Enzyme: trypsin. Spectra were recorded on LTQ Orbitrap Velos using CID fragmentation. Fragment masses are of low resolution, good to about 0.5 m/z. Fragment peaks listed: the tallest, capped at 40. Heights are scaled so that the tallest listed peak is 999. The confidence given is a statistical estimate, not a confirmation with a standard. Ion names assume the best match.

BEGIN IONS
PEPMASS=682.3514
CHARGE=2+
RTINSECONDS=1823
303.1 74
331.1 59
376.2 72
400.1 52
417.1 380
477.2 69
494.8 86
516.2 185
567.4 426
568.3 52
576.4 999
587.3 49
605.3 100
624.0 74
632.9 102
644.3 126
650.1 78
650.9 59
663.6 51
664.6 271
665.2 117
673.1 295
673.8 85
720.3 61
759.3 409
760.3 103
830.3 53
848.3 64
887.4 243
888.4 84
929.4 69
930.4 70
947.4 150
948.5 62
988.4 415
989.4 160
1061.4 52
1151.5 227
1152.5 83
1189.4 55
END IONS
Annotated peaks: 303.1 -> y2, 417.1 -> y3, 516.2 -> y4, 644.3 -> y5, 759.3 -> y6, 887.4 -> y7, 988.4 -> y8, 494.8 -> y8^2, 1151.5 -> y9, 576.4 -> y9^2, 632.9 -> y10^2, 376.2 -> b3, 477.2 -> b4, 605.3 -> b5, 720.3 -> b6, 848.3 -> b7, 947.4 -> b8, 1061.4 -> b9, 1189.4 -> b10, 400.1 -> y3-17, 567.4 -> y9-18^2, 587.3 -> b5-18, 830.3 -> b7-18, 929.4 -> b8-18, 930.4 -> b8-17, 673.1 -> prec-18^2, 760.3 -> y6+i, 888.4 -> y7+i, 948.5 -> b8+i, 989.4 -> y8+i, 1152.5 -> y9+i
Possible sequences:
* VLYTQDQVNQR | 99%
Share of listed intensity explained: 86%
Backbone bonds with an ion: 10 of 10
Residues whose order the peaks leave open: none